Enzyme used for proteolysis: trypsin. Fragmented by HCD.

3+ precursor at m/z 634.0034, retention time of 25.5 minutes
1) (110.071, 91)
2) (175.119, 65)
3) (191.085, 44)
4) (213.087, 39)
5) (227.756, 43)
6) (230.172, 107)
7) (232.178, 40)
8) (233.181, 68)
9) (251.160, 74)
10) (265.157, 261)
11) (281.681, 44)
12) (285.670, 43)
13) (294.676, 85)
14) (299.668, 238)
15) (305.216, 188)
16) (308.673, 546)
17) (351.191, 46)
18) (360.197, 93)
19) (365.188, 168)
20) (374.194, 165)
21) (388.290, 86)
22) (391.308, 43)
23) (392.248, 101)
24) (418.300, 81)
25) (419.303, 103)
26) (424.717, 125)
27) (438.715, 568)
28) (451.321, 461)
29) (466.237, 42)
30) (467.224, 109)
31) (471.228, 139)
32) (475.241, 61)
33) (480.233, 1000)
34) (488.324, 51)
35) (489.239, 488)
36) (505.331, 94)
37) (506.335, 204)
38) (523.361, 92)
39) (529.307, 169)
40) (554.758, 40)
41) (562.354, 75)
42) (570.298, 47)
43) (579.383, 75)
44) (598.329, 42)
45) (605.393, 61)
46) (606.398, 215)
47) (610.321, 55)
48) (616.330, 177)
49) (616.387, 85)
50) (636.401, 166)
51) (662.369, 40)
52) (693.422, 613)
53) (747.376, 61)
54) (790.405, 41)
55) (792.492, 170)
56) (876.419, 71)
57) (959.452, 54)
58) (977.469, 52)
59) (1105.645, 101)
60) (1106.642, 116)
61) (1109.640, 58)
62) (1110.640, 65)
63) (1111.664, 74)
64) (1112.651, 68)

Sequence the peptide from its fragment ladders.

Neutral precursor mass: 1898.988 Da, from m/z 634.0034 at charge 3+.

y ions: C-terminus first, starting mass water plus a proton (19.018):
y1 451.321: +432.303 = K(+304.21)
y2 579.383: +128.062 = Q
y3 636.401: +57.018 = G
y4 693.422: +57.021 = G
y5 792.492: +99.070 = V
Delta (MH+ - last y): 1107.50 = residues not identified by this step

From the N-terminus, the b series, with one proton (1.007) as its origin:
b1 392.248: +391.241 = S with the terminal +304.21
b2 529.307: +137.059 = H
b4 747.376: +218.069 = maybe A + M(+15.99), or M + S; order not shown
b5 876.419: +129.043 = E
b6 977.469: +101.050 = T

Across the two ladders, b 977.469 to the complement of y 792.492: 131.04 = M

Sequence with mass gaps: (tmtpro)-SH(218.069 Da)ETMVGGQK(tmtpro).

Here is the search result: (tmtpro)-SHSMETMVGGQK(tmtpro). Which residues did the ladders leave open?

SM accounts for the 218.069 gap (calc. 218.073).
Peptide mass: 1898.984 Da (calculated).

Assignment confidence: secure, 99%
Peaks accounted for:
110.071  immonium H
265.157  b(2)^2+
281.681  y(2)-NH3^2+
299.668  b(3)-H2O^2+
305.216  intact tag
308.673  b(3)^2+
365.188  b(4)-H2O^2+
374.194  b(4)^2+
392.248  b(1)
438.715  b(5)^2+
451.321  y(1)
480.233  b(6)-H2O^2+
489.239  b(6)^2+
529.307  b(2)
554.758  b(7)^2+
562.354  y(2)-NH3
579.383  y(2)
598.329  b(3)-H2O
636.401  y(3)
693.422  y(4)
747.376  b(4)
792.492  y(5)
876.419  b(5)
959.452  b(6)-H2O
977.469  b(6)